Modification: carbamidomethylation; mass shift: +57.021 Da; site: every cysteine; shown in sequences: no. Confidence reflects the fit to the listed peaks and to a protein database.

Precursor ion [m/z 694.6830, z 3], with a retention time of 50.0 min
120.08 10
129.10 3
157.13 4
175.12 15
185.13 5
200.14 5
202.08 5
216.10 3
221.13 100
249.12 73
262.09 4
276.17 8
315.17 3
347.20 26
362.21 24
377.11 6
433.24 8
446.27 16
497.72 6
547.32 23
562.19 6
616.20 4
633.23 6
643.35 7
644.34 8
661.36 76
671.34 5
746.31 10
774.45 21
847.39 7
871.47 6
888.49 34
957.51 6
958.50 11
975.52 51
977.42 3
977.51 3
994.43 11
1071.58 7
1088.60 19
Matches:
  TFLAGQDNM[+15.9949]LSNINTVATR | 0.99
Elemental formula: C87H144N26O31S
Precursor error: +2.9 ppm
Explained intensity: 92%
Bonds covered: 14 of 18
Residues whose order the peaks leave open: T1-F2, G5-N8
Interpreted peaks: 120.08 [immonium F] | 157.13 [LA-CO internal] | 175.12 [y1] | 185.13 [LA internal] | 202.08 [SN internal] | 216.10 [NT internal] | 221.13 [a2] | 249.12 [b2] | 262.09 [NM[+15.9949] internal] | 276.17 [y2] | 315.17 [LSN internal] | 347.20 [y3] | 362.21 [b3] | 377.11 [DNM[+15.9949] internal] | 433.24 [b4] | 446.27 [y4] | 547.32 [y5] | 643.35 [y6-H2O] | 644.34 [y6-NH3] | 661.36 [y6] | 774.45 [y7] | 847.39 [b8] | 871.47 [y8-NH3] | 888.49 [y8] | 957.51 [y9-H2O] | 958.50 [y9-NH3] | 975.52 [y9] | 994.43 [b9] | 1071.58 [y10-NH3] | 1088.60 [y10]

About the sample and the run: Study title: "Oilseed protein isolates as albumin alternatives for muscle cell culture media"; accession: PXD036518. Sample conditions: organism: Brassica napus; material: rapeseed protein isolate; extract: alkaline extraction, acid precipitation, soluble at pH 7.2, ultrafiltration 3 kDa. Digestion: trypsin. How were the spectra acquired? On Orbitrap Exploris 480, using HCD.